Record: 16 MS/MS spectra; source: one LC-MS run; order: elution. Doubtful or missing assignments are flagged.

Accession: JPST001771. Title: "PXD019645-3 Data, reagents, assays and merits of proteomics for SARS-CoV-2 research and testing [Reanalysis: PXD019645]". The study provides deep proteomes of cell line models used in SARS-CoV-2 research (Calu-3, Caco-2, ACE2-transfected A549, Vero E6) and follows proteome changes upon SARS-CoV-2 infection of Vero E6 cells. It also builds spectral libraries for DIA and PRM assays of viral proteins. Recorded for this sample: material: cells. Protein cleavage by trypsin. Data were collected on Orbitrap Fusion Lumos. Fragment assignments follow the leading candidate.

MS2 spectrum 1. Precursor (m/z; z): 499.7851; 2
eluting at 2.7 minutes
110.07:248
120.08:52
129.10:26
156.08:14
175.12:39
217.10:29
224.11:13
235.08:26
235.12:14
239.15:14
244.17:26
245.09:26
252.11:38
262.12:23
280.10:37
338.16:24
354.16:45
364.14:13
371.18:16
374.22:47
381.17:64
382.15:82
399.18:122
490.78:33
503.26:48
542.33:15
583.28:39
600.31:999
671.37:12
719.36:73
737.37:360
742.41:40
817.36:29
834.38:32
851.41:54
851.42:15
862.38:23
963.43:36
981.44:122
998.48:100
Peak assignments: 244.17 y2 | 542.33 y5 | 671.37 y6 | 742.41 y7 | 129.10 y1-H2O | 239.15 b2-H2O | 490.78 parent-H2O^2
Putative peptide: QKAELANPK
Match confidence: 90%

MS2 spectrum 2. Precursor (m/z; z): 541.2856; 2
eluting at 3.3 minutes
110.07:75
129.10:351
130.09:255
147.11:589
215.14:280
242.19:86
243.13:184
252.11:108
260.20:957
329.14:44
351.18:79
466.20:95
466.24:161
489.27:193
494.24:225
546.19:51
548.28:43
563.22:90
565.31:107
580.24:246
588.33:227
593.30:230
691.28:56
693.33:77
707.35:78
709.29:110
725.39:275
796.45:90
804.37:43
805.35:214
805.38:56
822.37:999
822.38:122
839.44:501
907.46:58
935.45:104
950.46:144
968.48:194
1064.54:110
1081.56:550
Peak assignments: 147.11 y1 | 260.20 y2 | 489.27 y4 | 588.33 y5 | 725.39 y6 | 839.44 y7 | 968.48 y8 | 243.13 b2 | 494.24 b4 | 593.30 b5 | 707.35 b6 | 822.37 b7 | 935.45 b8 | 129.10 y1-H2O | 130.09 y1-NH3 | 242.19 y2-H2O | 950.46 y8-H2O | 804.37 b7-H2O | 805.35 b7-NH3 | 215.14 a2 | 466.24 a4 | 565.31 a5 | 907.46 a8 | 1081.56 parent | 252.11 internal-NH | 329.14 internal-VND | 351.18 internal-NHV | 466.20 internal-HVND | 110.07 imm. H
Putative peptide: LENHVNDIK
Match confidence: 99%

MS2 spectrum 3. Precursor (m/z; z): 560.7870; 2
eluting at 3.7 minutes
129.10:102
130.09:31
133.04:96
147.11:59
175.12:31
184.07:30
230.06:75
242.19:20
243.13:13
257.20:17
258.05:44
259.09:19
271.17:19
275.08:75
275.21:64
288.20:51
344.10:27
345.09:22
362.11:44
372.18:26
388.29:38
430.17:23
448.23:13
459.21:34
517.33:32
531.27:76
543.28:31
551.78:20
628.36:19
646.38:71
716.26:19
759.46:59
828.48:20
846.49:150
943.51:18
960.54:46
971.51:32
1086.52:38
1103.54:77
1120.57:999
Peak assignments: 147.11 y1 | 275.21 y2 | 388.29 y3 | 517.33 y4 | 646.38 y5 | 759.46 y6 | 846.49 y7 | 275.08 b2 | 362.11 b3 | 129.10 y1-H2O | 130.09 y1-NH3 | 257.20 y2-H2O | 628.36 y5-H2O | 828.48 y7-H2O | 258.05 b2-NH3 | 344.10 b3-H2O | 345.09 b3-NH3 | 716.26 b6-NH3 | 551.78 parent-H2O^2 | 1120.57 parent | 372.18 internal-IEE | 459.21 internal-SIEE | 133.04 imm. C(cam)
Putative peptide: NC[+57.0215]SIEEIKK
Match confidence: 95%

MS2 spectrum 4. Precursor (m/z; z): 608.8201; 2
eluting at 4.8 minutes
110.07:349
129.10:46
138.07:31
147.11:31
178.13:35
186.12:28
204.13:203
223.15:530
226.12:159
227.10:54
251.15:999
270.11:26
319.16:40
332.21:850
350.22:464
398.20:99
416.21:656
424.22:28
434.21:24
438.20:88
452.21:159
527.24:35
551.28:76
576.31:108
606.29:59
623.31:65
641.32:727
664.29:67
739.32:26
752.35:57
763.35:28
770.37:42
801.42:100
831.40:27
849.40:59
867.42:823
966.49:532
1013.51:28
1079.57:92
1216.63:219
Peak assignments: 147.11 y1 | 204.13 y2 | 319.16 y3 | 416.21 y4 | 641.32 y6 | 770.37 y7 | 867.42 y8 | 434.21 y8^2 | 966.49 y9 | 1079.57 y10 | 251.15 b2 | 350.22 b3 | 576.31 b5 | 801.42 b7 | 1013.51 b9 | 129.10 y1-H2O | 186.12 y2-H2O | 398.20 y4-H2O | 527.24 y5-NH3 | 623.31 y6-H2O | 752.35 y7-H2O | 849.40 y8-H2O | 332.21 b3-H2O | 223.15 a2 | 1216.63 parent | 226.12 internal-PQ | 227.10 internal-PE | 270.11 internal-PDG | 438.20 internal-PQPD | 452.21 internal-PEPQ | 664.29 internal-PEPQPD | 110.07 imm. H
Putative peptide: HLVPEPQPDGK
Match confidence: 99%

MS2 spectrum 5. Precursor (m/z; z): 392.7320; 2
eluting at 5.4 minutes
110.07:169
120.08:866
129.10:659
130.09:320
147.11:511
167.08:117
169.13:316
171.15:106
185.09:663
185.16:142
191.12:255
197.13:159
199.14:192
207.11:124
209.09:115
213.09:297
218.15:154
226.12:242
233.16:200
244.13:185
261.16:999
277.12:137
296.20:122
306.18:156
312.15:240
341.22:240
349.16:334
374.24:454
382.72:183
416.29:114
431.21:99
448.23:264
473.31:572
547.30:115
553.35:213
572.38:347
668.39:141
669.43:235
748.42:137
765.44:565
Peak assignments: 147.11 y1 | 261.16 y2 | 374.24 y3 | 473.31 y4 | 572.38 y5 | 669.43 y6 | 213.09 b2 | 312.15 b3 | 129.10 y1-H2O | 130.09 y1-NH3 | 244.13 y2-NH3 | 185.09 a2 | 169.13 internal-PV-CO | 171.15 internal-VV-CO | 197.13 internal-PV | 199.14 internal-VV | 296.20 internal-PVV
Putative peptide: DPVVINK
Match confidence: 99%

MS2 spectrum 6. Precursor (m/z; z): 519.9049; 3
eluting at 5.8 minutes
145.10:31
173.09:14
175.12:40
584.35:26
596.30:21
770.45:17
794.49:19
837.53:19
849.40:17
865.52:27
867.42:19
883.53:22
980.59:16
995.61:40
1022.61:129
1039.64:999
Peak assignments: no ion series assigned
Putative peptide: MPHDYGQEGPLEGK
Match confidence: 60%

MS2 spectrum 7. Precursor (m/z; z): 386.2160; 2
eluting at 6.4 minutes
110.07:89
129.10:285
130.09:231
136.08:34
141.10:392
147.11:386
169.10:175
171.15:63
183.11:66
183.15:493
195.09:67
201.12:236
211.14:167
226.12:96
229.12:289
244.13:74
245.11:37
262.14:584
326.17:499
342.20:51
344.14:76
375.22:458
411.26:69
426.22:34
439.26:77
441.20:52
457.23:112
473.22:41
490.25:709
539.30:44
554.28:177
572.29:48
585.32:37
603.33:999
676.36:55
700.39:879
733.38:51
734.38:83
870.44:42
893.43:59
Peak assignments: 147.11 y1 | 262.14 y2 | 375.22 y3 | 490.25 y4 | 603.33 y5 | 700.39 y6 | 169.10 b2 | 129.10 y1-H2O | 130.09 y1-NH3 | 244.13 y2-H2O | 245.11 y2-NH3 | 473.22 y4-NH3 | 585.32 y5-H2O | 141.10 a2 | 183.15 internal-PL-CO | 201.12 internal-LD-CO | 211.14 internal-PL | 229.12 internal-LD | 326.17 internal-PLD | 342.20 internal-LDL | 344.14 internal-DLD | 439.26 internal-PLDL | 457.23 internal-LDLD | 554.28 internal-PLDLD
Putative peptide: APLDLDK
Match confidence: 99%

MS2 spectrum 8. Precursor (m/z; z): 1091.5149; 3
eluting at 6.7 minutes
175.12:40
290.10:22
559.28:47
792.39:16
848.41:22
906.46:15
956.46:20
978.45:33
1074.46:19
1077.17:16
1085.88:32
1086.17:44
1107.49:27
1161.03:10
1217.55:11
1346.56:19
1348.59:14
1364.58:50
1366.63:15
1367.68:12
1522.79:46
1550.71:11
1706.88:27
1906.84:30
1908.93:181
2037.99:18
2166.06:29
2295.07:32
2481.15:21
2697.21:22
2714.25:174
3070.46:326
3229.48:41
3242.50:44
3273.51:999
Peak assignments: 175.12 y1 | 792.39 y7 | 978.45 y9 | 1107.49 y10 | 1364.58 y12 | 1906.84 y17 | 2714.25 y25 | 3070.46 y28 | 290.10 b3 | 559.28 b5 | 1522.79 b14 | 1706.88 b16 | 1908.93 b18 | 2166.06 b20 | 2295.07 b21 | 2481.15 b23 | 2697.21 y25-NH3
Putative peptide: SDSIRPALNSPVERPSSDQEEGETSAQTER
Match confidence: 90%

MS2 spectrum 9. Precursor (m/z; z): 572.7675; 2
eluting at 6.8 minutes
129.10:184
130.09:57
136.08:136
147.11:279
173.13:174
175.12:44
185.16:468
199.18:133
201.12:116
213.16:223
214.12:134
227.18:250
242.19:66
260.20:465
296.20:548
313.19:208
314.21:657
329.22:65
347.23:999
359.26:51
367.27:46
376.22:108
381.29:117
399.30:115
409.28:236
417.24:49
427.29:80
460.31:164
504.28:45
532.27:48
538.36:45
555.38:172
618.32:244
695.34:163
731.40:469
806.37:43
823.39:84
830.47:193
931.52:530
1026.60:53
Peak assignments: 175.12 y1 | 417.24 y3 | 532.27 y4 | 695.34 y5 | 823.39 y6 | 806.37 y6-NH3 | 136.08 imm. Y
Putative peptide: GTYQYDLER
Match confidence: 90%

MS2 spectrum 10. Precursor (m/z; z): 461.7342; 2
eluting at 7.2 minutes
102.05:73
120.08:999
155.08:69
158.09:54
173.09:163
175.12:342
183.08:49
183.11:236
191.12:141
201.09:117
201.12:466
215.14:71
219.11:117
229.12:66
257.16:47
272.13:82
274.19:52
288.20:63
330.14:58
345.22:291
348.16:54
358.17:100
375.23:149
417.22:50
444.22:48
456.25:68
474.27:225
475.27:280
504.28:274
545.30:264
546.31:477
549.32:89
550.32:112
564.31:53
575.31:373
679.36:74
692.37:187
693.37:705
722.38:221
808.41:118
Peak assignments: 175.12 y1 | 288.20 y2 | 375.23 y3 | 504.28 y4 | 575.31 y5 | 722.38 y6 | 201.09 b2 | 348.16 b3 | 158.09 y1-NH3 | 183.08 b2-H2O | 330.14 b3-H2O | 102.05 a1 | 173.09 a2 | 120.08 imm. F
Putative peptide: EAFAESLR
Match confidence: 99%

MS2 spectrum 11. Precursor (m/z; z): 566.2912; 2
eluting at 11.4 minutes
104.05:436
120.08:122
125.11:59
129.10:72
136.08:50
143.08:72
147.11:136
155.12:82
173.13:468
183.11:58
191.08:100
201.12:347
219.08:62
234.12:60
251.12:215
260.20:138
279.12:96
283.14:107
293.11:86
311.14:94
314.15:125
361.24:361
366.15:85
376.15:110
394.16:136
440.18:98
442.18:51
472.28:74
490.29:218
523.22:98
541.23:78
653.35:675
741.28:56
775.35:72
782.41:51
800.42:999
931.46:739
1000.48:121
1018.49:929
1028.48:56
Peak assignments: 147.11 y1 | 260.20 y2 | 361.24 y3 | 490.29 y4 | 653.35 y5 | 800.42 y6 | 931.46 y7 | 1018.49 y8 | 201.12 b2 | 129.10 y1-H2O | 472.28 y4-H2O | 782.41 y6-H2O | 1000.48 y8-H2O | 183.11 b2-H2O | 314.15 b3-H2O | 173.13 a2 | 191.08 internal-SM-CO | 219.08 internal-SM | 251.12 internal-MF-CO | 279.12 internal-MF | 283.14 internal-FY-CO | 293.11 internal-YE | 311.14 internal-FY | 366.15 internal-SMF | 376.15 internal-YET-H2O | 394.16 internal-YET | 440.18 internal-FYE | 442.18 internal-MFY | 541.23 internal-FYET | 104.05 imm. M | 120.08 imm. F | 136.08 imm. Y
Putative peptide: LSMFYETLK
Match confidence: 99%

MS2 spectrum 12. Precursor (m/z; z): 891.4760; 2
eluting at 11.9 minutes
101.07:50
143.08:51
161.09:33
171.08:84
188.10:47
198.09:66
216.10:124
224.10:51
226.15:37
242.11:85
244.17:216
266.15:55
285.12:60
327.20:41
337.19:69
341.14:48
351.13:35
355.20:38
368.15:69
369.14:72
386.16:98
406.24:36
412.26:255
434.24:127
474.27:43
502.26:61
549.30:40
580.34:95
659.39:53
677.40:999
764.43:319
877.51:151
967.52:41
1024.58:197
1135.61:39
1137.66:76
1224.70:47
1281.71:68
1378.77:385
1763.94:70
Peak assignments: 244.17 y2 | 412.26 y4 | 580.34 y6 | 677.40 y7 | 764.43 y8 | 877.51 y9 | 1024.58 y10 | 1137.66 y11 | 1224.70 y12 | 1281.71 y13 | 1378.77 y14 | 216.10 b2 | 226.15 y2-H2O | 198.09 b2-H2O | 285.12 b3-H2O | 386.16 b4-H2O | 101.07 a1 | 188.10 a2 | 224.10 internal-PGS-H2O | 242.11 internal-PGS | 266.15 internal-PPA | 337.19 internal-PAPA | 355.20 internal-PGSL | 434.24 internal-PPAPA | 502.26 internal-PGSLF
Putative peptide: QSSTPGSLFLSPPAPAPK
Match confidence: 99%

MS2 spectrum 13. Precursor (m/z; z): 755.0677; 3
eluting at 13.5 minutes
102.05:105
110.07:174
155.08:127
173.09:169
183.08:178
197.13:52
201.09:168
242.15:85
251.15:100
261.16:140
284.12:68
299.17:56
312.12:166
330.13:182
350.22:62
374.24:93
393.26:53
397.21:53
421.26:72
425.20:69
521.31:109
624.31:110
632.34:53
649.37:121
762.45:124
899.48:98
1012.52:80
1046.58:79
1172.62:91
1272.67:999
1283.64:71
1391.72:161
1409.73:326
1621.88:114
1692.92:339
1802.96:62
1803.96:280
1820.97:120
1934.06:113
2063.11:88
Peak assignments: 261.16 y3 | 374.24 y4 | 521.31 y5 | 649.37 y6 | 762.45 y7 | 1046.58 y9 | 1272.67 y11 | 1409.73 y12 | 1621.88 y14 | 1692.92 y15 | 1820.97 y16 | 1934.06 y17 | 2063.11 y18 | 201.09 b2 | 330.13 b3 | 632.34 y6-NH3 | 1391.72 y12-H2O | 1802.96 y16-H2O | 1803.96 y16-NH3 | 183.08 b2-H2O | 312.12 b3-H2O | 425.20 b4-H2O | 102.05 a1 | 173.09 a2 | 242.15 internal-LQ | 251.15 internal-LH | 299.17 internal-QAV | 350.22 internal-VLH | 421.26 internal-AVLH | 110.07 imm. H
Putative peptide: EAELQAVLHPEFHIQFLGGK
Match confidence: 99%

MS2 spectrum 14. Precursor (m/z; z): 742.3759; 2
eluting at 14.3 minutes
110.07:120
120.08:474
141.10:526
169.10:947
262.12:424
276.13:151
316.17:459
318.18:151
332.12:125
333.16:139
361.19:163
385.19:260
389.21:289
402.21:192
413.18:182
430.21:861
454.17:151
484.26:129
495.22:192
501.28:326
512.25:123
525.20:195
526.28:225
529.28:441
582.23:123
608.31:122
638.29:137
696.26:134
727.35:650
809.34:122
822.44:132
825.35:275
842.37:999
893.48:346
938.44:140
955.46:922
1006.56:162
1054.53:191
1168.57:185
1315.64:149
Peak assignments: 495.22 y4 | 608.31 y5 | 822.44 y7 | 893.48 y8 | 1006.56 y9 | 332.12 b3-H2O | 120.08 imm. F
Putative peptide: DSFQIATLIC[+57.0215]STK
Match confidence: 90%

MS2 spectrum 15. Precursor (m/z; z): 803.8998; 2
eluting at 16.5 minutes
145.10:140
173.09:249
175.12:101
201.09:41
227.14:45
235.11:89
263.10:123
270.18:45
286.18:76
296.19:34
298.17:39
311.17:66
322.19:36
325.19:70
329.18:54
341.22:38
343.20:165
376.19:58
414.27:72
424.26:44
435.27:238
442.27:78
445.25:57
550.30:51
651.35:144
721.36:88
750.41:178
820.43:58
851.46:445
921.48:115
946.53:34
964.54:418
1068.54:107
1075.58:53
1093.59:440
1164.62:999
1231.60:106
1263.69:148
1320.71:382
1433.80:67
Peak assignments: 175.12 y1 | 445.25 y4 | 721.36 y6 | 820.43 y7 | 921.48 y8 | 1068.54 y9 | 1231.60 y10 | 263.10 b2 | 376.19 b3 | 235.11 a2
Putative peptide: DFIYFTVFEGNVR
Match confidence: 98%

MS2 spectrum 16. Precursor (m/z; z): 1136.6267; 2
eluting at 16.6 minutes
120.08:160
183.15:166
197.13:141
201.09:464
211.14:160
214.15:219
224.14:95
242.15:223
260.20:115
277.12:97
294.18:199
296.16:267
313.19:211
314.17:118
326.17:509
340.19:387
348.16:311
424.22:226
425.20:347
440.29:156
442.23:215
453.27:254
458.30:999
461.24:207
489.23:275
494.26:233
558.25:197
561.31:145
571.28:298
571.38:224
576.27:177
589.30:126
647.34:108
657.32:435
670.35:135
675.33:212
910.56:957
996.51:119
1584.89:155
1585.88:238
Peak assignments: 260.20 y2 | 458.30 y4 | 571.38 y5 | 910.56 y8 | 1584.89 y14 | 242.15 b2 | 313.19 b3 | 442.23 b4 | 589.30 b5 | 440.29 y4-H2O | 224.14 b2-H2O | 296.16 b3-NH3 | 424.22 b4-H2O | 425.20 b4-NH3 | 571.28 b5-H2O | 670.35 b6-H2O | 996.51 b9-NH3 | 214.15 a2 | 183.15 internal-PL-CO | 197.13 internal-VP | 201.09 internal-AE | 211.14 internal-PL | 277.12 internal-EF | 314.17 internal-LAE | 326.17 internal-PLD | 340.19 internal-PIE | 348.16 internal-AEF | 453.27 internal-PIEI | 461.24 internal-LAEF | 489.23 internal-PLDY | 576.27 internal-PLDYS | 675.33 internal-PLDYSV | 120.08 imm. F | 1585.88 y14 iso1
Putative peptide: QLAEFVPLDYSVPIEIPTIK
Match confidence: 90%